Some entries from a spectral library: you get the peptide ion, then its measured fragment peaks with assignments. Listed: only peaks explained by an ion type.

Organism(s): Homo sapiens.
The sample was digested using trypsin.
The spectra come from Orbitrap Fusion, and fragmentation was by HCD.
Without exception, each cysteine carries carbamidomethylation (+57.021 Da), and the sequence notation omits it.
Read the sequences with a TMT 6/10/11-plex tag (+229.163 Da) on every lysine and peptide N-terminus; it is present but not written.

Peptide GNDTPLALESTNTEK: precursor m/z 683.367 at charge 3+
157.133: 144 int. LA-CO
171.076: 89 int. ST-H2O
183.148: 107 int. PL-CO
185.127: 91 int. LA
189.087: 42 int. ST
211.144: 127 int. PL
215.139: 68 int. LE-CO
216.097: 79 int. TN
230.170: 405 intact tag
243.133: 105 int. LE
282.179: 99 int. PLA
376.274: 562 y(1)+
401.230: 58 b(2)+
487.307: 79 y(2)-H2O+
505.316: 397 y(2)+
516.259: 518 b(3)+
589.315: 42 a(4)+
599.297: 315 b(4)-H2O+
606.364: 322 y(3)+
617.307: 1000 b(4)+
702.393: 84 y(4)-H2O+
703.382: 140 y(4)-NH3+
720.407: 274 y(4)+
799.451: 147 a(6)+
803.441: 41 y(5)-H2O+
804.430: 88 y(5)-NH3+
821.456: 154 y(5)+
827.442: 514 b(6)+
870.488: 124 a(7)+
890.482: 69 y(6)-H2O+
891.463: 81 y(6)-NH3+
898.481: 812 b(7)+
908.490: 206 y(6)+
1011.565: 123 b(8)+
1019.517: 56 y(7)-H2O+
1020.506: 79 y(7)-NH3+
1037.523: 111 y(7)+
1140.604: 59 b(9)+
Estimated probability: 99%

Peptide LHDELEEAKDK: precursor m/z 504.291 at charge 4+
217.081: 53 int. DE-CO
230.170: 647 intact tag
240.660: 589 b(2)++
245.077: 96 int. DE
298.173: 1000 b(3)++
315.259: 131 a(1)+
343.253: 490 b(1)+
353.689: 62 b(4)-H2O++
362.694: 778 b(4)++
376.274: 308 y(1)+
419.236: 103 b(5)++
424.785: 74 y(3)++
452.318: 58 a(2)+
460.302: 341 y(4)++
480.314: 245 b(2)+
491.301: 143 y(2)+
524.824: 364 y(5)++
580.338: 140 y(6)-H2O++
589.344: 590 y(6)++
595.339: 361 b(3)+
645.886: 183 y(7)++
710.408: 74 y(8)++
724.381: 307 b(4)+
Estimated probability: 99%